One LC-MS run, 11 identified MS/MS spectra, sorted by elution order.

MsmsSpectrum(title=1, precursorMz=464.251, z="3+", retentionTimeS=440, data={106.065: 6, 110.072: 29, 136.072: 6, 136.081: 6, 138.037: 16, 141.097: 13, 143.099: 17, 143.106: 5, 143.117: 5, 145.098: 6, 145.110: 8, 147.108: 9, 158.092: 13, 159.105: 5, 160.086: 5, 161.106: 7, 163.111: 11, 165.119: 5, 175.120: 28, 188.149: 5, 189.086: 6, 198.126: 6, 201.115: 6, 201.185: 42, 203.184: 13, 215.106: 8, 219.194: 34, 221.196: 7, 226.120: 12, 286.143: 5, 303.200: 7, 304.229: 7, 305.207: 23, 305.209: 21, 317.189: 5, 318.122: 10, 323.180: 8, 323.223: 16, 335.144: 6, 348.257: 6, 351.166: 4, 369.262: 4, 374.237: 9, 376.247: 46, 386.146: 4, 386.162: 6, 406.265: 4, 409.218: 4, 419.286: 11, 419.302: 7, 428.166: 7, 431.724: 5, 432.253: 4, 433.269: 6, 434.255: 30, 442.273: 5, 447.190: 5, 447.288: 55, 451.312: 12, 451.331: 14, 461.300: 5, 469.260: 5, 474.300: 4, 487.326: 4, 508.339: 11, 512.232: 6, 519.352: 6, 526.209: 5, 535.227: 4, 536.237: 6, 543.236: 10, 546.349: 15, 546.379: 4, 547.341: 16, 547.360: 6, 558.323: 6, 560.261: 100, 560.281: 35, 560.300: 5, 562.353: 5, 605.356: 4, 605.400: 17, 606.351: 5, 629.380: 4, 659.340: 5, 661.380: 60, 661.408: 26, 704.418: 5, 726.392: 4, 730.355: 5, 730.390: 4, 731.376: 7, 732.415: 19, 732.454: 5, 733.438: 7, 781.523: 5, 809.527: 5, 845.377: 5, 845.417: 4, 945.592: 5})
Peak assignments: {"175.120": "y(1) +R", "335.144": "y(2) +C[+57.0215]", "560.261": "y(4) +PQ", "659.340": "y(5) +V", "730.355": "y(6) +A", "845.377": "y(7) +D", "376.247": "b(1) +[+304.2054]-A", "447.288": "b(2) +A", "546.349": "b(3) +V", "661.380": "b(4) +D", "732.415": "b(5) +A", "158.092": "y(1)-NH3", "318.122": "y(2)-NH3", "543.236": "y(4)-NH3", "348.257": "a(1)", "419.286": "a(2)", "704.418": "a(5)", "386.146": "internal-PQC[+57.0215]", "305.209": "tag ion"}
Best candidate: [+304.2054]-AAVDAVPQC[+57.0215]R
Confidence: 99%
PTMs: an iTRAQ 8-plex tag on the N-terminus and carbamidomethylation on C9
Residues the ladder does not order: P7-Q8

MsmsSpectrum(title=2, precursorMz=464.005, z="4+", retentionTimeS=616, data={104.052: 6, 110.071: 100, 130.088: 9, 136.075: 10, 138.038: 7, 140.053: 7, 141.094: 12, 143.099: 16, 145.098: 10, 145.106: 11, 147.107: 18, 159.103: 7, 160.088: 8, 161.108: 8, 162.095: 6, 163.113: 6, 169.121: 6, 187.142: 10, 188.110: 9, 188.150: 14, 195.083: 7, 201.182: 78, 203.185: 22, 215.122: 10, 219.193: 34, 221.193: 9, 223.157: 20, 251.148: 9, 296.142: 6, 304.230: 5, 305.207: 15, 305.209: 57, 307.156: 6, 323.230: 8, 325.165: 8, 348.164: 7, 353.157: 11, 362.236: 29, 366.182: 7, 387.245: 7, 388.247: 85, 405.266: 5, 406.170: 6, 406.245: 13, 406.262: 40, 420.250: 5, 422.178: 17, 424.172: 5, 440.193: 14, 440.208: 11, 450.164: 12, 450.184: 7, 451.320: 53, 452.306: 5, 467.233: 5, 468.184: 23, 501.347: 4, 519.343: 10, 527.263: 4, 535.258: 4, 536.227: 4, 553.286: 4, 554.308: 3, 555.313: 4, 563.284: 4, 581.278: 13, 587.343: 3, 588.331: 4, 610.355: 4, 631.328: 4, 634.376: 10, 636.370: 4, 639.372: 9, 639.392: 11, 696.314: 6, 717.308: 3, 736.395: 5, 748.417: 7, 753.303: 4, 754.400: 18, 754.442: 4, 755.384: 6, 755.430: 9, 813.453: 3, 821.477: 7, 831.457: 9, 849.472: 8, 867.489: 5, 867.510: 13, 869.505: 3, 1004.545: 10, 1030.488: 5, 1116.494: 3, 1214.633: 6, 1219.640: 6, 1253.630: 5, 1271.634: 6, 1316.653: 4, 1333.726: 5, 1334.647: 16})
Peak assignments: {"451.320": "y(1) +K[+304.2054]", "639.372": "y(3) +GM", "754.400": "y(4) +D", "867.489": "y(5) +I", "1004.545": "y(6) +H", "1219.640": "y(9) +GGT", "1334.647": "y(10) +D", "406.262": "b(1) +[+304.2054]-T", "519.343": "b(2) +I", "634.376": "b(3) +D", "748.417": "b(5) +GG", "849.472": "b(6) +T", "1214.633": "b(9) +HID", "1271.634": "b(10) +G", "736.395": "y(4)-H2O", "1316.653": "y(10)-H2O", "831.457": "b(6)-H2O", "1253.630": "b(10)-H2O", "353.157": "internal-GGTH", "104.052": "imm M", "110.071": "imm H"}
Best candidate: [+304.2054]-TIDGGTHIDGMK[+304.2054]
Confidence: 99%
PTMs: an iTRAQ 8-plex tag on the N-terminus and an iTRAQ 8-plex tag on K12
Residues the ladder does not order: none

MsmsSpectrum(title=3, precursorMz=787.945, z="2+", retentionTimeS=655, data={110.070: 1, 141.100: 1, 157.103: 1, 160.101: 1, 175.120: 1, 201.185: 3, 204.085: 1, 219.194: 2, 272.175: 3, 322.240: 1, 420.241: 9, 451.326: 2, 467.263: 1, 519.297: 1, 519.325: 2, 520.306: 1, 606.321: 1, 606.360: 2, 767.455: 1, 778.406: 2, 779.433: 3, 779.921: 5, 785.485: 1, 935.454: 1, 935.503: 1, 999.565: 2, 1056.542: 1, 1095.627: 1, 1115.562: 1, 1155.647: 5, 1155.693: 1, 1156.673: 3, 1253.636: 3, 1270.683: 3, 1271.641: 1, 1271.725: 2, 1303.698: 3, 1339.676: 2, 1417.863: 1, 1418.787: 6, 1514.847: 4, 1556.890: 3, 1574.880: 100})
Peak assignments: {"175.120": "y(1) +R", "272.175": "y(2) +P", "1155.647": "y(10)", "420.241": "b(1) +[+304.2054]-D", "935.454": "b(6)", "1303.698": "b(9) +IVR", "779.433": "p-NH3^2", "1574.880": "p"}
Best candidate: [+304.2054]-DVSAEEIVRPR
Confidence: 90%
PTMs: an iTRAQ 8-plex tag on the N-terminus
Residues the ladder does not order: V2-E6, I7-R9

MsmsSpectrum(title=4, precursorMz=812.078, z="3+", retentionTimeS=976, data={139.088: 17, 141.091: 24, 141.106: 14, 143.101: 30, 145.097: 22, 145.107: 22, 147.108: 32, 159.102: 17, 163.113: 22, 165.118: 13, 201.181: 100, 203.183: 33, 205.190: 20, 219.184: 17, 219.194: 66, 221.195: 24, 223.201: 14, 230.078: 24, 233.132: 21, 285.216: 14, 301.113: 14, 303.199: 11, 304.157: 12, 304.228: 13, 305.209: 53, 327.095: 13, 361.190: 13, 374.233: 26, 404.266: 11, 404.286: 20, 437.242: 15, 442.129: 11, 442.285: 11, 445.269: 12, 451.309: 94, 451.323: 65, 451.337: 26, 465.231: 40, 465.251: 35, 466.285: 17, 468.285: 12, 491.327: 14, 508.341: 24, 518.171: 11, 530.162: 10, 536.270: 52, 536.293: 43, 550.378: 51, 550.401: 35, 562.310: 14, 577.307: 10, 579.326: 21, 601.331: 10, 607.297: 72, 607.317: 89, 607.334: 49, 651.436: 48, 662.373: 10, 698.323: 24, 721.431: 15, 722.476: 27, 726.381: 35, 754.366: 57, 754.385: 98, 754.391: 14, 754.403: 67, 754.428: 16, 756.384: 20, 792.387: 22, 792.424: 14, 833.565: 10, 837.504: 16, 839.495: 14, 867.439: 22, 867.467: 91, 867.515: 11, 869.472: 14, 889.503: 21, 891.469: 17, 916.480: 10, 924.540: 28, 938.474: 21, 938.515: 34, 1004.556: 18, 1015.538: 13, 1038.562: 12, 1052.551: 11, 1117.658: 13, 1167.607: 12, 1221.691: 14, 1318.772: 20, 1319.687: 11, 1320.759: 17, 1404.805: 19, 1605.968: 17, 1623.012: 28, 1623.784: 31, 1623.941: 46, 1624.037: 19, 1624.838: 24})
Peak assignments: {"451.323": "y(1) +K[+304.2054]", "550.378": "y(2) +V", "651.436": "y(3) +T", "722.476": "y(4) +A", "837.504": "y(5) +D", "924.540": "y(6) +S", "1038.562": "y(7) +N", "577.307": "y(8)^2 +D", "465.251": "b(1) +[+304.2054]-C[+57.0215]", "536.270": "b(2) +A", "607.317": "b(3) +A", "754.385": "b(4) +F", "867.467": "b(5) +L", "938.515": "b(6) +A", "1052.551": "b(7) +N", "437.242": "a(1)", "579.326": "a(3)", "301.113": "internal-AND"}
Best candidate: [+304.2054]-C[+57.0215]AAFLANDNDNSDATVK[+304.2054]
Confidence: 99%
PTMs: an iTRAQ 8-plex tag on the N-terminus, carbamidomethylation on C1 and an iTRAQ 8-plex tag on K17
Residues the ladder does not order: D8-N9

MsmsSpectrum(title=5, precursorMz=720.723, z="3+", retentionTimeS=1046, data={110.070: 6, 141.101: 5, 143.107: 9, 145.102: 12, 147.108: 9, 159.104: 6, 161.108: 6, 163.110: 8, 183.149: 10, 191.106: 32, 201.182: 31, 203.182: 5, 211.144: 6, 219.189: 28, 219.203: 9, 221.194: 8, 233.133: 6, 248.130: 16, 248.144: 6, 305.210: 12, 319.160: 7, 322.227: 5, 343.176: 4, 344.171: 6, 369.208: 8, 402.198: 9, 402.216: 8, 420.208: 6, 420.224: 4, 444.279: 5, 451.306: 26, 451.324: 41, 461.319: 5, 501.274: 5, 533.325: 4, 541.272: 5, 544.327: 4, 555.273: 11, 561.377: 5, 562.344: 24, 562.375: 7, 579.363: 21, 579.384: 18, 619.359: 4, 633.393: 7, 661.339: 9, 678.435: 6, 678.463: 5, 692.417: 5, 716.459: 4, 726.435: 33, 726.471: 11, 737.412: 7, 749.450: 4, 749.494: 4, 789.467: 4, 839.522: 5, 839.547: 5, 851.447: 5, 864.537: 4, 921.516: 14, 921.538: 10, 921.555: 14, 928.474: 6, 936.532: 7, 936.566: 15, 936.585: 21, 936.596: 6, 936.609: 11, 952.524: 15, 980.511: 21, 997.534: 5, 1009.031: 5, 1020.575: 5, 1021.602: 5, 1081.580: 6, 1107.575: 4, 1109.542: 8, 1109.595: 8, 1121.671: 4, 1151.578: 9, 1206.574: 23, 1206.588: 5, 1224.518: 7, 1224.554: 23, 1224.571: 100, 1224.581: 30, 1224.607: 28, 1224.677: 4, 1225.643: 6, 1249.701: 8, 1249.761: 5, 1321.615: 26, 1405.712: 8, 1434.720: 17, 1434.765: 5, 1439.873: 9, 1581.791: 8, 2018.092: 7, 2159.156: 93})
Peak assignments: {"451.324": "y(1) +K[+304.2054]", "579.384": "y(2) +Q", "726.435": "y(3) +F", "839.522": "y(4) +L", "936.585": "y(5) +P", "461.319": "b(1) +[+304.2054]-R", "737.412": "b(3) +FE", "980.511": "b(5) +NE", "1109.542": "b(6) +E", "555.273": "b(6)^2", "1224.581": "b(7) +D", "1321.615": "b(8) +P", "1434.720": "b(9) +L", "1581.791": "b(10) +F", "562.344": "y(2)-NH3", "1405.712": "y(9)-H2O", "1206.574": "b(7)-H2O"}
Best candidate: [+304.2054]-RFENEEDPLFQK[+304.2054]
Confidence: 99%
PTMs: an iTRAQ 8-plex tag on the N-terminus and an iTRAQ 8-plex tag on K12
Protein: Trans-cinnamate 4-monooxygenase (Ahy_B07g087320, A0A444YBS5)
Residues the ladder does not order: F2-E3, N4-E5

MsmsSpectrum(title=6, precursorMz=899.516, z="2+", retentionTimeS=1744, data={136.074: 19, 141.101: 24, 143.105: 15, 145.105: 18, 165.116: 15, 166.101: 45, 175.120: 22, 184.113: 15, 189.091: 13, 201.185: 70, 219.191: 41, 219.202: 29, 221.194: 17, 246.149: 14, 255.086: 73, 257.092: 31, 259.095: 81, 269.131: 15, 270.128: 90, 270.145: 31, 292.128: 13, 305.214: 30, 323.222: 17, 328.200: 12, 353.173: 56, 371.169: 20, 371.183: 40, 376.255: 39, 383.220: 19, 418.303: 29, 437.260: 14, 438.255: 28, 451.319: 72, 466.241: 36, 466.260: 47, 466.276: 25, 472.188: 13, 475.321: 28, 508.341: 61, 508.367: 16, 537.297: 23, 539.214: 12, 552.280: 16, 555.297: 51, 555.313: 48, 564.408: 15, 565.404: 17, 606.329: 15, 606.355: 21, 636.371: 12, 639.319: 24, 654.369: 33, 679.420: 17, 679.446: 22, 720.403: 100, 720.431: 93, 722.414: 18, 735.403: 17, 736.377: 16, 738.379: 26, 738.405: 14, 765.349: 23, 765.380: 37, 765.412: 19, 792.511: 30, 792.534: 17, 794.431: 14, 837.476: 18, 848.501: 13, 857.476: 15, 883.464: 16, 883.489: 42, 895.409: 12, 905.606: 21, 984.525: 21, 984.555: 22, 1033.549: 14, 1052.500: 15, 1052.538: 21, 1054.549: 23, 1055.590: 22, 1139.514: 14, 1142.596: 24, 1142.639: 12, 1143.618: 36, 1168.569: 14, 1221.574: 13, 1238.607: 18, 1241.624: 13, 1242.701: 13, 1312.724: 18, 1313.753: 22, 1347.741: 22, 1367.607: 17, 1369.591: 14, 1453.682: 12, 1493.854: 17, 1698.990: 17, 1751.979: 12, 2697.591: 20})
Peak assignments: {"451.319": "y(1) +K[+304.2054]", "564.408": "y(2) +L", "376.255": "b(1) +[+304.2054]-A", "475.321": "b(2) +V", "606.355": "b(3) +M", "735.403": "b(4) +E", "848.501": "b(5) +I", "1347.741": "b(9)", "305.214": "tag ion"}
Best candidate: [+304.2054]-AVMEIQEELK[+304.2054]
Confidence: 90%
PTMs: an iTRAQ 8-plex tag on the N-terminus and an iTRAQ 8-plex tag on K10
Residues the ladder does not order: Q6-E8

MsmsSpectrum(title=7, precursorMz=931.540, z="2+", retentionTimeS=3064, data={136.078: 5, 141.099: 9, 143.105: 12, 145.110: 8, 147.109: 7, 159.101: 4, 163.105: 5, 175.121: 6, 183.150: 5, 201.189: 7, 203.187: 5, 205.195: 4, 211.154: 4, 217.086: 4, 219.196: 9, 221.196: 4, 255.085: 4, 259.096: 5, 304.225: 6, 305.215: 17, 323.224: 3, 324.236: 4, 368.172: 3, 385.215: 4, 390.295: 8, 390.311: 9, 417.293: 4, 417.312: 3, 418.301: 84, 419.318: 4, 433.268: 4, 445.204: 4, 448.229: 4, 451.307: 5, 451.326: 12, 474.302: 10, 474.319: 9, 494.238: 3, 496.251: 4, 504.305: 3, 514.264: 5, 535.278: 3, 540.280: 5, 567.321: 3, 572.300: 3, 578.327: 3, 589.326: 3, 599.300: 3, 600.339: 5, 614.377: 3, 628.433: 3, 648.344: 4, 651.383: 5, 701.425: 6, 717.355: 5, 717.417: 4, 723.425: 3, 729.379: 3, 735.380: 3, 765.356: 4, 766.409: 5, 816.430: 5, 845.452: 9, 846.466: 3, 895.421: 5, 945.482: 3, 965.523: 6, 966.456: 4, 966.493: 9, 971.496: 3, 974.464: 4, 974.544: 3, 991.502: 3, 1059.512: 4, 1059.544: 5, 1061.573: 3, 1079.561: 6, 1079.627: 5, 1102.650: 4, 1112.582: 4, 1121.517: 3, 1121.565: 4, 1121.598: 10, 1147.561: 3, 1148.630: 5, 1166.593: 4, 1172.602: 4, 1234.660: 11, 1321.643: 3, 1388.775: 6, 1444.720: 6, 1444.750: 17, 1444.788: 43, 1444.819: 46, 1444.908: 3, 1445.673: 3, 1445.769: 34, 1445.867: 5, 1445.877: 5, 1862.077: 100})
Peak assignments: {"175.121": "y(1) +R", "474.302": "y(4) +VVT", "589.326": "y(5) +D", "845.452": "y(8) +QGA", "1121.565": "y(10) +FE", "1234.660": "y(11) +L", "1444.788": "y(13) +PL", "418.301": "b(1) +[+304.2054]-I", "628.433": "b(3) +PL", "1388.775": "b(10)", "572.300": "y(5)-NH3", "390.295": "a(1)", "1862.077": "p", "600.339": "internal-PLLFE", "305.215": "tag ion"}
Best candidate: [+304.2054]-IPLLFEQGADVVTR
Confidence: 99%
PTMs: an iTRAQ 8-plex tag on the N-terminus
Protein: DNA topoisomerase 6 subunit B (TOP6B, A0A445CGA7)
Residues the ladder does not order: P2-L3, F5-E6, Q7-A9, V11-T13

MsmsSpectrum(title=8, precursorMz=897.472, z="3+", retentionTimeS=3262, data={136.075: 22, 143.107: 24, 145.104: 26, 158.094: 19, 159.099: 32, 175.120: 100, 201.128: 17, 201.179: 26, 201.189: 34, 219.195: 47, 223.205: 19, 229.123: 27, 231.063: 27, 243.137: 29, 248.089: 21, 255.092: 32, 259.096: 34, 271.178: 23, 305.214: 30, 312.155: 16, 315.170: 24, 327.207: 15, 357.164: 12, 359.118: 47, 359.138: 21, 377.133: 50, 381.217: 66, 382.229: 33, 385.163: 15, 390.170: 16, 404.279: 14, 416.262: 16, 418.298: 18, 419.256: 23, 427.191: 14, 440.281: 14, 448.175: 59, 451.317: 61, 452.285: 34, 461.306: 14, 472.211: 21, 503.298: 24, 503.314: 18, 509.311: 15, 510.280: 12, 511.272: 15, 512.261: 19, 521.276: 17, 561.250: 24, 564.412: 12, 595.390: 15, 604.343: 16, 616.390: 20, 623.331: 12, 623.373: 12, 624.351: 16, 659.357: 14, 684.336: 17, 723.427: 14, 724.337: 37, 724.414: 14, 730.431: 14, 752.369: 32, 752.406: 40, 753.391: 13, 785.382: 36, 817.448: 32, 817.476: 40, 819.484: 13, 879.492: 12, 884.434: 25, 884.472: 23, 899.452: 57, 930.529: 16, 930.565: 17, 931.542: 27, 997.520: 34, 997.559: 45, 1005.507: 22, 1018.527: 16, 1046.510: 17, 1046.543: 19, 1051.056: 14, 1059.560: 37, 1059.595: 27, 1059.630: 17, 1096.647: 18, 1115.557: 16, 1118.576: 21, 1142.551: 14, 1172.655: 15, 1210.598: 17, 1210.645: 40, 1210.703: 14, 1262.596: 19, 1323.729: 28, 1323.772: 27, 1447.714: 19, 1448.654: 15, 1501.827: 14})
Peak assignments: {"175.120": "y(1) +R", "416.262": "y(3) +QI", "503.298": "y(4) +S", "730.431": "y(6) +NL", "817.448": "y(7) +S", "930.529": "y(8) +L", "1059.595": "y(9) +E", "1172.655": "y(10) +L", "452.285": "b(1) +[+304.2054]-F", "509.311": "b(2) +G", "899.452": "b(5) +NEF", "1046.510": "b(6) +F", "1262.596": "b(8) +SE", "158.094": "y(1)-NH3", "271.178": "y(2)-NH3", "1115.557": "b(7)-H2O", "1018.527": "a(6)", "305.214": "tag ion"}
Best candidate: [+304.2054]-FGNEFFSEQGALELSNLSQIR
Confidence: 99%
PTMs: an iTRAQ 8-plex tag on the N-terminus
Protein: 30S ribosomal protein (Ahy_A05g023251, A0A445D325)
Residues the ladder does not order: N3-F5, S7-E8, Q9-A11, N16-L17, Q19-I20

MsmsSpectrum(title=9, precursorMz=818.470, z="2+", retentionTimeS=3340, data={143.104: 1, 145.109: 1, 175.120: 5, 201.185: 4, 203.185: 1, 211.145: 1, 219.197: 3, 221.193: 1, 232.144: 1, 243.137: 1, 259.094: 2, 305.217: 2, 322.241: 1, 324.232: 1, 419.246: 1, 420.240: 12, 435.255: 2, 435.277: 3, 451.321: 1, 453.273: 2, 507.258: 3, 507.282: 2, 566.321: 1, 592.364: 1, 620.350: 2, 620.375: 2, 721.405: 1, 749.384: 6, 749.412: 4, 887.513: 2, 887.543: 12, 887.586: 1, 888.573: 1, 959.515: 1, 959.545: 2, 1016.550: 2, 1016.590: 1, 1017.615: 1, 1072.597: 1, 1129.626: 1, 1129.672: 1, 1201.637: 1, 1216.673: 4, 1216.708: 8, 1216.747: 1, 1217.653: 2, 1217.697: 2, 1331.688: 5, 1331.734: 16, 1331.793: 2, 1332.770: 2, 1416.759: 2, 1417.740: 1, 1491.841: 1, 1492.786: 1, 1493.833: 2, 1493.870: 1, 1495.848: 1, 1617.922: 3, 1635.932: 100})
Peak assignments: {"175.120": "y(1) +R", "435.277": "y(3) +FL", "887.543": "y(7)", "1016.590": "y(8) +E", "1129.672": "y(9) +L", "1216.708": "y(10) +S", "420.240": "b(1) +[+304.2054]-D", "507.282": "b(2) +S", "620.350": "b(3) +L", "749.412": "b(4) +E", "959.545": "b(6) +PL", "592.364": "a(3)", "721.405": "a(4)", "1635.932": "p", "324.232": "internal-PLL", "453.273": "internal-LEPL", "305.217": "tag ion"}
Best candidate: [+304.2054]-DSLEPLLEFLR
Confidence: 99%
PTMs: an iTRAQ 8-plex tag on the N-terminus
Residues the ladder does not order: P5-L6, L7-E8, F9-L10

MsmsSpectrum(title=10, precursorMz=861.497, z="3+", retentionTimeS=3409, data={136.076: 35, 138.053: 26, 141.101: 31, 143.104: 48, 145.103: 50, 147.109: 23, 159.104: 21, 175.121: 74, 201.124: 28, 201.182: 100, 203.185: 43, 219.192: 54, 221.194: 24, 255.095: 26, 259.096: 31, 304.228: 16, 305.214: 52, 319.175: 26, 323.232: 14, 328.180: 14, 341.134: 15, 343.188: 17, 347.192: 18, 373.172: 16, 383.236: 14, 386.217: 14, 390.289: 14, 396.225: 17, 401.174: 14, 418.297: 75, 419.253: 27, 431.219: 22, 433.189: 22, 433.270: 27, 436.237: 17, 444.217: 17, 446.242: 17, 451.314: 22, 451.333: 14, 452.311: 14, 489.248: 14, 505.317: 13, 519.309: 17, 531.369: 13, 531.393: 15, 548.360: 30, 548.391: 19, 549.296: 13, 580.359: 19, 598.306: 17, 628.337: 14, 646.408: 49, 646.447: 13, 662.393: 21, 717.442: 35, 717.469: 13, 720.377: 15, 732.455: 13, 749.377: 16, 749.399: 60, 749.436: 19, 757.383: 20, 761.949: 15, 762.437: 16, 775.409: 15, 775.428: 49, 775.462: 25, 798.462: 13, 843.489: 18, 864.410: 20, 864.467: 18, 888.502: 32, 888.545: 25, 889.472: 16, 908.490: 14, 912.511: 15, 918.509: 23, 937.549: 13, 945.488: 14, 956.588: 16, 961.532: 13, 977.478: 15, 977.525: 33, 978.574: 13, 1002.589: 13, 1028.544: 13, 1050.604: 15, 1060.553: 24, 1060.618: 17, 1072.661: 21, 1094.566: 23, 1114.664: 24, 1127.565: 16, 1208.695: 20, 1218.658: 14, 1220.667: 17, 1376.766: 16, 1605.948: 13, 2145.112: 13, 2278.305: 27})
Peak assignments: {"175.121": "y(1) +R", "319.175": "y(3) +GS", "749.399": "y(7)", "864.410": "y(8) +D", "977.525": "y(9) +L", "489.248": "y(9)^2", "761.949": "y(11)^2 +LK[+304.2054]", "418.297": "b(1) +[+304.2054]-L", "646.408": "b(3) +LD", "717.442": "b(4) +A", "1605.948": "b(9)", "433.189": "y(4)-NH3", "305.214": "tag ion"}
Best candidate: [+304.2054]-LLDAVEDLK[+304.2054]LDSIVMGSR
Confidence: 99%
PTMs: an iTRAQ 8-plex tag on the N-terminus and an iTRAQ 8-plex tag on K9
Protein: UspA domain-containing protein (Ahy_A02g006994, A0A445AJS0)
Residues the ladder does not order: L2-D3, V5-D7, L8-K9, S12-M15, G16-S17

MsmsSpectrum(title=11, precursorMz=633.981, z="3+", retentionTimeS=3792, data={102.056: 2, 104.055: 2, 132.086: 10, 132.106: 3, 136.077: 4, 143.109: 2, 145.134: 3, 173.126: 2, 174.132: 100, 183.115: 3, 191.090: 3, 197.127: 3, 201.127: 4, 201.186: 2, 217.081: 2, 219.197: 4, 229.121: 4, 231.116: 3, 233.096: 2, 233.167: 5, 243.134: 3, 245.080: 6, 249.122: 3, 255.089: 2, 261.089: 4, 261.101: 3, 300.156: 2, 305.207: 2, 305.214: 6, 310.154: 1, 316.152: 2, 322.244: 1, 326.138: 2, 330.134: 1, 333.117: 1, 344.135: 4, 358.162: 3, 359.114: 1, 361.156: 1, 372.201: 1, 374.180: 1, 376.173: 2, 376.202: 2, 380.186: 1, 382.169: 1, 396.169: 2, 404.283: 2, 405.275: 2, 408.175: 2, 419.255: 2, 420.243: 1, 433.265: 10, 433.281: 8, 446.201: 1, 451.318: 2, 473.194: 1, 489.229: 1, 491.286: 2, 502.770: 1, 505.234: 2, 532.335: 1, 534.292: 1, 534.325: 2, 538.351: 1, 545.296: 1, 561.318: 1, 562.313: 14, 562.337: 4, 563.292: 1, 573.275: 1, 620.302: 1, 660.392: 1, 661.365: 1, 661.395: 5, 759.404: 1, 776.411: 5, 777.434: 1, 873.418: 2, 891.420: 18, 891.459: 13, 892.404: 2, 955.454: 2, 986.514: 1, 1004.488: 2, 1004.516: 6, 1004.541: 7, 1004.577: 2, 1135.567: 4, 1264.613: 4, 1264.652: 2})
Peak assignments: {"376.173": "y(3) +DEI", "433.265": "b(1) +[+304.2054]-Q", "562.313": "b(2) +E", "661.395": "b(3) +V", "776.411": "b(4) +D", "891.420": "b(5) +D", "1004.516": "b(6) +L", "1135.567": "b(7) +M", "1264.613": "b(8) +E", "243.134": "y(2)-H2O", "358.162": "y(3)-H2O", "545.296": "b(2)-NH3", "873.418": "b(5)-H2O", "986.514": "b(6)-H2O", "405.275": "a(1)", "534.325": "a(2)", "505.234": "internal-EFID", "102.056": "imm E", "104.055": "imm M", "305.214": "tag ion"}
Best candidate: [+304.2054]-QEVDDLMEFIDEI
Confidence: 99%
PTMs: an iTRAQ 8-plex tag on the N-terminus
Protein: Dolichyl-diphosphooligosaccharide--protein glycosyltransferase subunit 1 (Ahy_A08g037775, A0A445BRX5)
Residues the ladder does not order: F9-I10, D11-I13

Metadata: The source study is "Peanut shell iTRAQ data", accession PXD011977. Species sampled: Arachis hypogaea. Proteomic identification and quantitation of peanut shells under different treatment conditions. Samples were iTRAQ-labelled, pooled into two multiplexed sets, and each set was separated into high-pH reversed-phase fractions analysed by LC-MS/MS. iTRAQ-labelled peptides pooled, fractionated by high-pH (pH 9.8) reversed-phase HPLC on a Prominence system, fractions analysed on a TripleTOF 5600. Recorded for this sample: run type: fraction series; material: shell; extract: high-pH reversed-phase peptide fraction; itraq channels: mixed treatment conditions. Digested with trypsin. MS/MS acquired on TripleTOF 5600.